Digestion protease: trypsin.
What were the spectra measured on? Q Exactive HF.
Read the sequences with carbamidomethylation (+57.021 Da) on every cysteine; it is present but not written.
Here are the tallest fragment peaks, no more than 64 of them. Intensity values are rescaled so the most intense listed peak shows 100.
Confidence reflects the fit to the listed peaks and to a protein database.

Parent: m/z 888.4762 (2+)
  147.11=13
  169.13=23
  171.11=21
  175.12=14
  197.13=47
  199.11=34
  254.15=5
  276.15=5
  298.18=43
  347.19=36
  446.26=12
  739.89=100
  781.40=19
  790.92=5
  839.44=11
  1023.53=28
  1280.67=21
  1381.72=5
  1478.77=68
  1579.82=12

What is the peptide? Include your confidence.
VPTPTGSLTDLTFVAEK [confident, 99%]

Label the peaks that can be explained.
147.11 y1; 169.13 a2; 171.11 VA internal; 197.13 b2; 199.11 PT internal; 276.15 y2; 298.18 b3; 347.19 y3; 446.26 y4; 739.89 y14++; 781.40 y15-H2O++; 1023.53 y9; 1280.67 y12; 1381.72 y13; 1478.77 y14; 1579.82 y15

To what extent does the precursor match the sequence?
The error is +1.4 ppm, given a calculated m/z of 888.4749.

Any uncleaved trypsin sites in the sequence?
No.